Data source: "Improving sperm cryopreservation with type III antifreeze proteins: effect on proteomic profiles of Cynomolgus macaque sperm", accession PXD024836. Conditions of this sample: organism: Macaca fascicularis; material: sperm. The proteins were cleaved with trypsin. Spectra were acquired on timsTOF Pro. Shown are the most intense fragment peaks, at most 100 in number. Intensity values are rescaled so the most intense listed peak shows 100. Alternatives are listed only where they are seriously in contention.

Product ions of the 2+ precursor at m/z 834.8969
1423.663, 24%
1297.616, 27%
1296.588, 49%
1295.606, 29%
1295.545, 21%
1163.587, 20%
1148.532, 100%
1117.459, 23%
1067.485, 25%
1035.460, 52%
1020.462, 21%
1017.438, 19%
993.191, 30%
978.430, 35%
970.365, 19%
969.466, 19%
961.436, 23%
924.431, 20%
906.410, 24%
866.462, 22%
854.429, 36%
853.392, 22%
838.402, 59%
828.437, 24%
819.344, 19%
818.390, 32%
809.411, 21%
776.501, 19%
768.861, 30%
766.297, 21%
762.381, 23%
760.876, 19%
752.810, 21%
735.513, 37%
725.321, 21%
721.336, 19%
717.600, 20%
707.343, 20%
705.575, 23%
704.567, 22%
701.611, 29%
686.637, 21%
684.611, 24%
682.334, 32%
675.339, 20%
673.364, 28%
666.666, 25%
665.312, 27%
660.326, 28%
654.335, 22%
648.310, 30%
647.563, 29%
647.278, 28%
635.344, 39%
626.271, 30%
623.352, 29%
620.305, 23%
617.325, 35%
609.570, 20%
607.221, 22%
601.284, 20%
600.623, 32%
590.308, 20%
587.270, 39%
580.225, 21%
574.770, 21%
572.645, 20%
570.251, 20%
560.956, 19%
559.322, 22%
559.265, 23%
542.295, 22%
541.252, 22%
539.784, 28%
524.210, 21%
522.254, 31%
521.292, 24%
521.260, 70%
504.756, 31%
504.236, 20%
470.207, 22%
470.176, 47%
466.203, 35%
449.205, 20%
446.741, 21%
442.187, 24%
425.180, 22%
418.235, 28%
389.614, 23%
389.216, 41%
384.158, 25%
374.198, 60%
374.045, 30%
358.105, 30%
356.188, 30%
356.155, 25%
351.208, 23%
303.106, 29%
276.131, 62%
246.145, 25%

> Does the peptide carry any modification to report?
No, none.

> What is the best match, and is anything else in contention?
- VLDDGSIDYGIFQIN	99%

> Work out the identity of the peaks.
246.145 = y2; 356.188 = y3-H2O; 374.198 = y3; 504.236 = y4-NH3; 521.260 = y4; 559.265 = a6; 587.270 = b6; 617.325 = y5-NH3; 682.334 = b7-H2O; 854.429 = y7; 969.466 = y8; 978.430 = b9; 1017.438 = b10-H2O; 1035.460 = b10; 1148.532 = b11; 1295.606 = b12; 1423.663 = b13

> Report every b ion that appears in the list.
b6, b9, b10, b11, b12 and b13.

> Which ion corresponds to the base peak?
Identity of m/z 1148.532: b11 - the first 11 residues (VLDDGSIDYGI), charge 1+.

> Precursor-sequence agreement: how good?
Calculation gives m/z 834.9094, hence an error of -15.0 ppm.